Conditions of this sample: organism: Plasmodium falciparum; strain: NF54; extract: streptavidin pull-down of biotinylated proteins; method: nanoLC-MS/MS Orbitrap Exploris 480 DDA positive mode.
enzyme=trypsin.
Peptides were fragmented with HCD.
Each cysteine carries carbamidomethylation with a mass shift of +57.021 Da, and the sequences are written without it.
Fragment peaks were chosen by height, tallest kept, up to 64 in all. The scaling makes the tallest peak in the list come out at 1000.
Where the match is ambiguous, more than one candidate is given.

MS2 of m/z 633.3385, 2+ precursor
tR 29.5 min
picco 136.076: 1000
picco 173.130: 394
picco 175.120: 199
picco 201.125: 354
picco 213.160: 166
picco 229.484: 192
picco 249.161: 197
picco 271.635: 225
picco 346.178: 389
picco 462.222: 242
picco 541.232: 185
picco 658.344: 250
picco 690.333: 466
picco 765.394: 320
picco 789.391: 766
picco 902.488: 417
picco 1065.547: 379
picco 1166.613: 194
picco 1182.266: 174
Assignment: VTYLVLDEADK (high, 99%)
PTMs: none
Chemical formula: C57H92N12O20
Matched intensity: 61%
Residues the ladder does not order: L4-V5, L6-D7, E8-K11
Labelled peaks:
m/z 462.22: y4+
m/z 690.33: y6+
m/z 902.49: y8+
m/z 1065.55: y9+
m/z 1166.61: y10+
m/z 201.13: b2+
m/z 346.18: b3-H2O+
m/z 173.13: a2+
m/z 213.16: int(LV)
m/z 136.08: immonium Y